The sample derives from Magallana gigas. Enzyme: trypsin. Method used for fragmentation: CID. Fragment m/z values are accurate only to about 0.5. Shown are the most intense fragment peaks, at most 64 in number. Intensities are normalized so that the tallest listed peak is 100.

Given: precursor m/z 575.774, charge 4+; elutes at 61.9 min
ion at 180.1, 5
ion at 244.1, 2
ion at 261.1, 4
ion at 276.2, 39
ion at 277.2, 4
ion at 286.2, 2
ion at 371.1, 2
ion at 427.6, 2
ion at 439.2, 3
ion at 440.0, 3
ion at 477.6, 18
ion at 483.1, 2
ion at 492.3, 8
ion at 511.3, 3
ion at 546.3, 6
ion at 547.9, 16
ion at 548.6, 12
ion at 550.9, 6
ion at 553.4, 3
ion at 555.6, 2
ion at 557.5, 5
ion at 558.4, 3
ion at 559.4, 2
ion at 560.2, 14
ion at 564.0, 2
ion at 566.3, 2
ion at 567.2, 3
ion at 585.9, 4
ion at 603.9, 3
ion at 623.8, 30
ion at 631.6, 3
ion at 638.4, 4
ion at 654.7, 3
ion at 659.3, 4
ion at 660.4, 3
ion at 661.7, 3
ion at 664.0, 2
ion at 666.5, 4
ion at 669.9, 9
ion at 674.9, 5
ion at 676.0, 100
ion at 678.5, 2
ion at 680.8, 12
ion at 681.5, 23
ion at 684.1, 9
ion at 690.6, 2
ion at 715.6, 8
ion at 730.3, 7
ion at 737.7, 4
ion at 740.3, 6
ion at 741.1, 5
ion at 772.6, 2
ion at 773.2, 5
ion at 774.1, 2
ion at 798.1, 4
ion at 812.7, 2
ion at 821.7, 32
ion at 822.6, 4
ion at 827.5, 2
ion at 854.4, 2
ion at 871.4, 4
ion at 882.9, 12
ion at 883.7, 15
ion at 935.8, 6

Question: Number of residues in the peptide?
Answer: The peptide is 21 residues long.

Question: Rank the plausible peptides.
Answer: {"IM[+15.9949]GLDLPDGGHLTHGFMTDTR": "99%"}

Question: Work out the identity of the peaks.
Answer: 676.0 (b19+++); 276.2 (y2); 821.7 (y15++); 477.6 (y13+++); 560.2 (b16+++); 680.8 (y19+++); 669.9 (b19-H2O+++); 492.3 (y4); 546.3 (b5); 659.3 (b6); 261.1 (b2); 871.4 (b8); 827.5 (y7)

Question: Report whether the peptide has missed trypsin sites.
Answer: No, none.

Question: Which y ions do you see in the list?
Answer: y2, y4, y7, y13, y15 and y19.